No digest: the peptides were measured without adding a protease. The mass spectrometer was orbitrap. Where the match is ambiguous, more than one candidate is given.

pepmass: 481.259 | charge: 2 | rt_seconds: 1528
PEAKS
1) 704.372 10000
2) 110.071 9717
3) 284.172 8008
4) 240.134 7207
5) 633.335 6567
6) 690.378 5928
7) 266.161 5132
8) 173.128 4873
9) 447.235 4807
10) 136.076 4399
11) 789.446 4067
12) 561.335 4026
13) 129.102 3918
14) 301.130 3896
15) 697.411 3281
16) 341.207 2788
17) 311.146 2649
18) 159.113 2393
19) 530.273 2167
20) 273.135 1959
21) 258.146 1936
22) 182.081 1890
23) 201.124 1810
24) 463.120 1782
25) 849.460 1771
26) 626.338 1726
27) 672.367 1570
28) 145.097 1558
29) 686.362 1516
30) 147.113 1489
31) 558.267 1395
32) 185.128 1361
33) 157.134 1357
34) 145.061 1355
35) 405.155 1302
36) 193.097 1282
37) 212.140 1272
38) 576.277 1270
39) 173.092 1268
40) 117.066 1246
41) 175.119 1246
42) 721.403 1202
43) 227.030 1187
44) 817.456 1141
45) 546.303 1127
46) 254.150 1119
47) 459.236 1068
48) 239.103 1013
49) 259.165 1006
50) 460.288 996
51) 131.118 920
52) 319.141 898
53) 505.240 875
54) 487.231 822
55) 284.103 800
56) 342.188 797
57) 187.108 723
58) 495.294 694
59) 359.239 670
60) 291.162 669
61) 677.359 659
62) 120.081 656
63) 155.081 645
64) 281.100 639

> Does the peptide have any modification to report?
None.

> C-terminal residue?
That is lysine (K).

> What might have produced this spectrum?
- GSLASVYHK (prob. 99%)

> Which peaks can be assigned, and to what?
imm(H) 110.071; a2 117.066; y1-H2O 129.102; imm(Y) 136.076; b2 145.061; y1 147.113; int LA-CO 157.134; int SV-CO 159.113; int SL-CO 173.128; int LA 185.128; int SV 187.108; int SL 201.124; b3-H2O 240.134; b3 258.146; y2-H2O 266.161; int YH-CO 273.135; y2 284.172; int YH 301.130; y3 447.235; int SVYH 487.231; y4 546.303; y5 633.335; y6-H2O 686.362; y6 704.372; y7 817.456

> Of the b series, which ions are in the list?
b2 and b3.

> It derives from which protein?
AP-2 complex subunit beta (AP2B1, P63010), residues 568 to 576.

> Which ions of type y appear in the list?
y1, y2, y3, y4, y5, y6 and y7.